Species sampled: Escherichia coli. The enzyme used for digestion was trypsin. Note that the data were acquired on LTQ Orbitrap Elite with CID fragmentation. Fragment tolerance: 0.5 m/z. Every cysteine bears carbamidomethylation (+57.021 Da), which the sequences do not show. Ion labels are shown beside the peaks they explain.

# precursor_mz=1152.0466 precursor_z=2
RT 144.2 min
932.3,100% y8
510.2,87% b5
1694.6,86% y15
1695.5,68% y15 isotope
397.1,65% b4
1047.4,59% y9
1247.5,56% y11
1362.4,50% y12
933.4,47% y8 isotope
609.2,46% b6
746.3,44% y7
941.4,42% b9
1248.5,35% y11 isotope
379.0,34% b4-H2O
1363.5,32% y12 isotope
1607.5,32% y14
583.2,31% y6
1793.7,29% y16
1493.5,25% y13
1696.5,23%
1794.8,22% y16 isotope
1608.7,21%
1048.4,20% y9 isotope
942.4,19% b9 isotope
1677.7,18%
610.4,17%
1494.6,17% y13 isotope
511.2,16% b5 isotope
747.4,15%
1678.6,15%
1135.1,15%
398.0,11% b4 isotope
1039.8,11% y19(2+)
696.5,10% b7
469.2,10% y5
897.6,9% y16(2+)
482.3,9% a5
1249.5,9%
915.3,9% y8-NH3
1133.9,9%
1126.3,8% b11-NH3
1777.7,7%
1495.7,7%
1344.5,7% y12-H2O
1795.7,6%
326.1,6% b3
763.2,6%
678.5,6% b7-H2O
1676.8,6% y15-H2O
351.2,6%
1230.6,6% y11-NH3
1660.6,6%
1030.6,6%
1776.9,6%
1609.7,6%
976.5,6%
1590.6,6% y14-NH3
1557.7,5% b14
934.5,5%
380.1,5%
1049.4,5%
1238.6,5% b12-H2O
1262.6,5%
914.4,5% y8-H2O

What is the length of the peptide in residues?
21 amino acid residues.

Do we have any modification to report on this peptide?
Yes, this peptide carries cyclisation to pyroglutamate on the N-terminus.

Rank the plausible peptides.
[-17.0265]-QITALVSNMDSLDWYNGAHGK
Confidence in the match: almost certain

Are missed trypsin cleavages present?
No missed cleavages.

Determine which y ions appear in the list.
y5, y6, y7, y8, y9, y11, y12, y13, y14, y15, y16 and y19.

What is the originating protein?
Type I restriction enzyme EcoKI methylase subunit (hsdM, P08957), residues 102 to 122.